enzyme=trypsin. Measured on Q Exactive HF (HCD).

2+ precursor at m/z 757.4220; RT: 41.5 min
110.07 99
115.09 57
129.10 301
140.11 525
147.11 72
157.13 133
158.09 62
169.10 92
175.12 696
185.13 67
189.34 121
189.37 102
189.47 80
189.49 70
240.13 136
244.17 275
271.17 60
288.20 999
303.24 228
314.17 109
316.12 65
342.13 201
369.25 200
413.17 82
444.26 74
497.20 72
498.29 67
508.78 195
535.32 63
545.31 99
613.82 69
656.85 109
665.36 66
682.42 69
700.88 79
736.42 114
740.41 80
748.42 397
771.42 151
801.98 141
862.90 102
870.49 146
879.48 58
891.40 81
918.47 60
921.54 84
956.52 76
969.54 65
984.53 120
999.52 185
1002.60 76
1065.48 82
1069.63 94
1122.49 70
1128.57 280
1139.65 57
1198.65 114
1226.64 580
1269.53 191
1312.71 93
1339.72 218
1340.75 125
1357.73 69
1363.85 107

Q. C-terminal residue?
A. Arginine, R.

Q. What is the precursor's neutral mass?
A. First m/z − 1.00728, then × 2: 1512.829 Da.

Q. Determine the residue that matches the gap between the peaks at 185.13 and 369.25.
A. The observed gap, 184.12, agrees with the residue mass of lysine (K) with propionylation, 184.12.

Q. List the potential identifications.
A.
- LAK(+56.03)EEVSRQELR: fairly confident

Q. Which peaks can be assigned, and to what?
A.
mz,ion
288.20,y2
175.12,y1
1226.64,b10
748.42,p-18^2+
1128.57,y9-17
1339.72,b11
369.25,b3
508.78,y8^2+
999.52,y8-17
771.42,y6-17
870.49,y7-17
157.13,a2
1198.65,a10
314.17,internal K(+56.03)E
656.85,y10-17^2+
545.31,y4
700.88,y11^2+
444.26,y7^2+
613.82,b10^2+
185.13,b2
498.29,b4
665.36,y10^2+
969.54,b8
158.09,y1-17
271.17,y2-17

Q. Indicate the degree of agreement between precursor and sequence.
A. +2.3 ppm, based on a calculated m/z of 757.4203.

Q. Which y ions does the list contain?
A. y1, y2, y4, y7, y8, y10 and y11.

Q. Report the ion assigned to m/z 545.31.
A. That's y4 at m/z 545.31, in other words the last 4 residues (QELR), charge 1+.